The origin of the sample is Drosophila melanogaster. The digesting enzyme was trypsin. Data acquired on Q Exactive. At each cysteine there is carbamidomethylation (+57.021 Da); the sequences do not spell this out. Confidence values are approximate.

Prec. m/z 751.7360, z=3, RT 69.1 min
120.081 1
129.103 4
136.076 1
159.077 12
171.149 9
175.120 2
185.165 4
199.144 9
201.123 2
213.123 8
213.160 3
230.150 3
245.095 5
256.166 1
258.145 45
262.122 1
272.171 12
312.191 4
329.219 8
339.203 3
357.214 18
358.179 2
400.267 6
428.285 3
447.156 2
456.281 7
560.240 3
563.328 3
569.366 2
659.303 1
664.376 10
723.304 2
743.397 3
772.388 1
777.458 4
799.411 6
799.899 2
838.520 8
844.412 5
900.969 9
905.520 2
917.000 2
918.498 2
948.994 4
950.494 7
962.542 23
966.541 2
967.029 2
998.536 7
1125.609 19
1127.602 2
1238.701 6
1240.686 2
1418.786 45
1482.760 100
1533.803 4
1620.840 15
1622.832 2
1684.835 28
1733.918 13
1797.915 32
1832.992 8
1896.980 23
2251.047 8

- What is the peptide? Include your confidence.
  TGVVVISDPM[Oxidation]LYGQITYKPR (0.99)

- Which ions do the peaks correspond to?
  - y12, 1482.760
- b3, 258.145
- y12-CH4SO, 1418.786
- y15, 1797.915
- y14, 1684.835
- y8, 962.542
- y16, 1896.980
- y9, 1125.609
- b4, 357.214
- y14-CH4SO, 1620.840
- y15-CH4SO, 1733.918
- y2, 272.171
- b2, 159.077
- y5, 664.376
- int(VV), 199.144
- int(VV-CO), 171.149
- y16-CH4SO, 1832.992
- a4, 329.219
- b5, 456.281
- y17 2+, 998.536
- y10, 1238.701
- y3, 400.267
- y13 2+, 799.411
- int(PM[Oxidation]), 245.095
- y16 2+, 948.994
- y6, 777.458
- y13-CH4SO, 1533.803
- int(VI-CO), 185.165
- y4, 563.328
- a5, 428.285
- b4-H2O, 339.203
- int(VI), 213.160
- a3, 230.150
- y7, 905.520
- y16-CH4SO 2+, 917.000
- int(SDPM[Oxidation]), 447.156
- y1, 175.120
- int(PM[Oxidation]L), 358.179
- int(IS), 201.123
- b6, 569.366
- int(GVV), 256.166
- immonium Y, 136.076

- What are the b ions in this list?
  b2, b3, b4, b5 and b6.

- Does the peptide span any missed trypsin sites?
  None were missed.

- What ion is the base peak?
  m/z 1482.760 = y12; the last 12 residues (PMLYGQITYKPR), charge 1+.